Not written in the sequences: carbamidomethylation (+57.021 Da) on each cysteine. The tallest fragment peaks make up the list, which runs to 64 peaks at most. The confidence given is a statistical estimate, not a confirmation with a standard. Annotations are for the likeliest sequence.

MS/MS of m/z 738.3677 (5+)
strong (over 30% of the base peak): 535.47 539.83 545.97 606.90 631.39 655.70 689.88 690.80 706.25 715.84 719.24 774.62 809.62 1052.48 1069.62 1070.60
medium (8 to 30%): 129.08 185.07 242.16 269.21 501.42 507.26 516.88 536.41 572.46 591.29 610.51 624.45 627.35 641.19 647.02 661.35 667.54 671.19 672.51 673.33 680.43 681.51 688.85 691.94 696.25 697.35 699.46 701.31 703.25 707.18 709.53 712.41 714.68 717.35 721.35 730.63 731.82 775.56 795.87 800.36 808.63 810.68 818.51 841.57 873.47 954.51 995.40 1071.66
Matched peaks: none made
Rank 1: no reliable match
Observed mass: 3686.802 Da

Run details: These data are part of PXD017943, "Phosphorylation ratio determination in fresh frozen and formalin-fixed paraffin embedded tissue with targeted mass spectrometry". Sample origin: Homo sapiens. Sample details: material: fresh frozen brain tissue; clinical group: normal brain. Spectra from Orbitrap Fusion Lumos. Fragment m/z values are accurate only to about 0.5.